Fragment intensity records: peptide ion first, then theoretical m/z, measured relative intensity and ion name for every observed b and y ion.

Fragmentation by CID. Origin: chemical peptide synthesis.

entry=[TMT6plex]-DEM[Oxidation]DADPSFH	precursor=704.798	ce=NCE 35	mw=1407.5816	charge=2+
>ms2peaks
303.145, 6% [y2]
345.197, 2% [b1]
390.177, 2% [y3]
474.240, 2% [b2]
487.230, 74% [y4]
602.257, 2% [y5]
621.275, 1% [b3]
673.294, 37% [y6]
736.302, 13% [b4]
807.339, 3% [b5]
922.366, 100% [b6]
935.356, 1% [y8]
1106.451, 4% [b8]
1253.519, 16% [b9]
//

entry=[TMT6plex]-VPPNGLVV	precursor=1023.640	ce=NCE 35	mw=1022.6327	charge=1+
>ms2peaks
329.239, 1% [b1]
598.356, 2% [y6]
637.387, 1% [b4]
694.409, 2% [b5]
695.409, 100% [y7]
807.493, 7% [b6]
906.561, 13% [b7]
//

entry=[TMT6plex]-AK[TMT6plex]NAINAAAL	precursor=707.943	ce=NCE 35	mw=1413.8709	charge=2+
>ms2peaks
478.818, 9% [b5^2+]
535.840, 23% [b6^2+]
557.843, 5% [y9^2+]
571.358, 42% [b7^2+]
572.340, 41% [y6]
606.877, 73% [b8^2+]
642.395, 100% [b9^2+]
643.377, 17% [y7]
658.465, 2% [b2]
772.508, 1% [b3]
843.545, 3% [b4]
956.629, 6% [b5]
1070.672, 2% [b6]
//

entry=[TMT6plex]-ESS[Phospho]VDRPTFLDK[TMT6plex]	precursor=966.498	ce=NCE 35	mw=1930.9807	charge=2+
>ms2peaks
359.213, 10% [b1]
376.276, 97% [y1]
446.245, 3% [b2]
475.281, 2% [y6^2+]
491.303, 5% [y2]
492.223, 2% [b6^2+]
540.750, 3% [b7^2+]
553.332, 5% [y7^2+]
604.387, 7% [y3]
610.845, 3% [y8^2+]
613.243, 1% [b3]
660.380, 4% [y9^2+]
664.808, 3% [b9^2+]
721.350, 3% [b10^2+]
743.879, 3% [y10^2+]
751.455, 12% [y4]
778.863, 29% [b11^2+]
787.395, 4% [y11^2+]
827.339, 50% [b5]
852.503, 13% [y5]
949.556, 100% [y6]
983.440, 10% [b6]
1105.657, 59% [y7]
1181.540, 2% [b8]
1220.684, 5% [y8]
1319.752, 7% [y9]
1328.609, 6% [b9]
1441.693, 2% [b10]
1486.750, 1% [y10]
1556.719, 33% [b11]
1573.782, 3% [y11]
//

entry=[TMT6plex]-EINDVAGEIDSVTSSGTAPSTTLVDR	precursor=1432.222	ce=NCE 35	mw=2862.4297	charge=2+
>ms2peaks
472.297, 5% [b2]
502.298, 2% [y4]
586.340, 7% [b3]
603.346, 3% [y5]
701.367, 94% [b4]
704.394, 2% [y6]
791.426, 3% [y7]
800.435, 29% [b5]
871.472, 26% [b6]
888.479, 47% [y8]
928.494, 12% [b7]
959.516, 17% [y9]
1057.536, 43% [b8]
1060.563, 8% [y10]
1117.585, 22% [y11]
1170.620, 26% [b9]
1204.617, 18% [y12]
1285.647, 100% [b10]
1291.649, 20% [y13]
1372.679, 12% [b11]
1392.697, 38% [y14]
1471.748, 10% [b12]
1491.765, 5% [y15]
1572.795, 7% [b13]
1578.797, 92% [y16]
1659.828, 5% [b14]
1693.824, 23% [y17]
1746.859, 5% [b15]
1803.881, 3% [b16]
1806.908, 15% [y18]
1904.929, 14% [b17]
1935.951, 5% [y19]
1975.966, 21% [b18]
1992.972, 24% [y20]
//

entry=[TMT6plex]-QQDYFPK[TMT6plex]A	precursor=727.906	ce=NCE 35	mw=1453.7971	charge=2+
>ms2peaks
358.229, 16% [b1]
447.313, 3% [y2]
486.287, 10% [b2]
544.366, 71% [y3]
601.314, 100% [b3]
683.382, 25% [b7^2+]
691.434, 20% [y4]
764.378, 23% [b4]
854.497, 74% [y5]
911.446, 43% [b5]
969.524, 12% [y6]
1008.499, 2% [b6]
1097.583, 14% [y7]
//

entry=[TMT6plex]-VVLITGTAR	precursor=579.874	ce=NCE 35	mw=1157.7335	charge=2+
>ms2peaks
175.119, 7% [y1]
246.156, 2% [y2]
329.239, 46% [b1]
404.225, 8% [y4]
428.307, 32% [b2]
505.273, 18% [y5]
541.391, 43% [b3]
618.357, 24% [y6]
654.475, 44% [b4]
731.441, 43% [y7]
755.523, 20% [b5]
812.544, 12% [b6]
830.509, 100% [y8]
913.592, 18% [b7]
984.629, 7% [b8]
//

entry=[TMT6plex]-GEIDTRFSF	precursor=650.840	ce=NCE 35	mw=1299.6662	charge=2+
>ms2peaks
253.118, 2% [y2]
400.187, 1% [y3]
416.234, 7% [b2]
451.251, 8% [b6^2+]
507.748, 1% [y8^2+]
524.785, 3% [b7^2+]
529.318, 4% [b3]
556.288, 2% [y4]
568.301, 22% [b8^2+]
644.345, 100% [b4]
657.336, 84% [y5]
745.393, 1% [b5]
885.446, 5% [y7]
//